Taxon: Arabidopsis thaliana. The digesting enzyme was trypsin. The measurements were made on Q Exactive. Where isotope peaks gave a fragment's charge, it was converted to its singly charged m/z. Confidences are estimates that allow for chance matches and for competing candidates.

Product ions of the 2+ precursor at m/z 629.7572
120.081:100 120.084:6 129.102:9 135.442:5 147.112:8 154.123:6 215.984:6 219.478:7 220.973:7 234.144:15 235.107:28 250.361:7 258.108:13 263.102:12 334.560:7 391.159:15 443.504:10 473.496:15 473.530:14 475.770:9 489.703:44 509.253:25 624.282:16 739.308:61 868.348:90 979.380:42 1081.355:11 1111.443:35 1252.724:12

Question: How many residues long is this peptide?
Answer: 11 residues long.

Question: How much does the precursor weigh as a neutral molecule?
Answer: Taking the proton mass 1.00728 off the m/z and then multiplying by 2 gives 1257.500 Da.

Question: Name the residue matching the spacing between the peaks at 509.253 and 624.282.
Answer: The two peaks differ by 115.029; this matches aspartate (D), residue mass 115.027.

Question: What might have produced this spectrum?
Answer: FDQEDDSSTSK
Confidence: 0.99
Next best: none in contention

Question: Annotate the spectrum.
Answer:
- 147.11: y1 +K
- 234.14: y2 +S
- 509.25: y5 +SST
- 624.28: y6 +D
- 739.31: y7 +D
- 868.35: y8 +E
- 1111.44: y10 +DQ
- 263.10: b2 +FD
- 391.16: b3 +Q
- 129.10: y1-H2O
- 979.38: y9-NH3
- 489.70: y9-H2O++
- 235.11: a2
- 258.11: internal QE
- 120.08: F immonium

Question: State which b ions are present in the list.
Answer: b2 and b3.

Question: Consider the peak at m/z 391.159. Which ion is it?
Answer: The ion b3 accounts for m/z 391.159: the first 3 residues (FDQ), charge 1+.